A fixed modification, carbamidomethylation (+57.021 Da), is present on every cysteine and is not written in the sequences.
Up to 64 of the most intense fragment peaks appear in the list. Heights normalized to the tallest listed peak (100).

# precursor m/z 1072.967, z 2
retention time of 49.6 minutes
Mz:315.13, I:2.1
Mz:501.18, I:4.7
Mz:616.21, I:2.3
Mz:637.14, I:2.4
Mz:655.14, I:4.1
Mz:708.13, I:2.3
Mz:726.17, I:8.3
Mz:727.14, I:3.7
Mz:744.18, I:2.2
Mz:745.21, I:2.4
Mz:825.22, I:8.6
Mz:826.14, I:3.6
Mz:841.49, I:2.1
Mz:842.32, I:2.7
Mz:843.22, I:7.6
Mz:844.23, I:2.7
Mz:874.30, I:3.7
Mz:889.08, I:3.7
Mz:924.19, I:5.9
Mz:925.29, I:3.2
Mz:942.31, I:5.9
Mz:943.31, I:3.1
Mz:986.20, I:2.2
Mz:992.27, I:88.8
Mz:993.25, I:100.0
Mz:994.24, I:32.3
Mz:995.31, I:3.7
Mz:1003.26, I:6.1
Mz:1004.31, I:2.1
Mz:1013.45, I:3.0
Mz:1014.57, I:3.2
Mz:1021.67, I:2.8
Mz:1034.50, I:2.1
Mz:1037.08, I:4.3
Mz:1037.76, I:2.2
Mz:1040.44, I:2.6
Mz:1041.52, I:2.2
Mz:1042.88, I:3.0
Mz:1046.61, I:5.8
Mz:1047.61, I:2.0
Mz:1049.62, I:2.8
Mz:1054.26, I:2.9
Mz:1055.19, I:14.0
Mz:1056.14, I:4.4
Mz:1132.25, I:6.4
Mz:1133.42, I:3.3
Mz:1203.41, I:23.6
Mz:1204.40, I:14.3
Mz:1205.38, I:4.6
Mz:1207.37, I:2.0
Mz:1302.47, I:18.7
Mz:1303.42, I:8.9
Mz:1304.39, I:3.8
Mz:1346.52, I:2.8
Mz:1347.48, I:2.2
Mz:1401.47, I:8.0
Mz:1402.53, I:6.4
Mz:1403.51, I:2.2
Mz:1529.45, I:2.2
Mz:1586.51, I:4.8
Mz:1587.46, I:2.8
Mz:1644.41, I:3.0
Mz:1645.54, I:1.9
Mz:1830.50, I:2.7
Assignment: EGQEN(deam)GGAVVAEEEEDWPAK - 0.70; alternatively EGQ(deam)ENGGAVVAEEEEDWPAK - 0.15
Localization is not certain.
Measured neutral mass: 2143.919 Da
Fragment annotation for the leading candidate:
  1203.41 y10
  1302.47 y11
  1204.40 y10 13C
  1303.42 y11 13C
  825.22 b9-H2O
  726.17 b8-H2O
  1401.47 y12
  843.22 b9
  1402.53 y12 13C
  1132.25 y9
  1003.26 y8
  942.31 b10
  501.18 y4
  655.14 b7-H2O
  874.30 y7
  1133.42 y9 13C
  943.31 b10 13C
  1013.45 b11
  1644.41 b16
  844.23 b9 13C
  745.21 y6
  616.21 y5
  744.18 b8
  315.13 y3
  1004.31 y8 13C
  1645.54 b16 13C

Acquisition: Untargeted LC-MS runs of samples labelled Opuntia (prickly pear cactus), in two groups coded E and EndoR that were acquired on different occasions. Digestion of the proteins employed trypsin. Precursors were fragmented using CID. Fragments were measured at unit resolution, so match them within 0.5 m/z.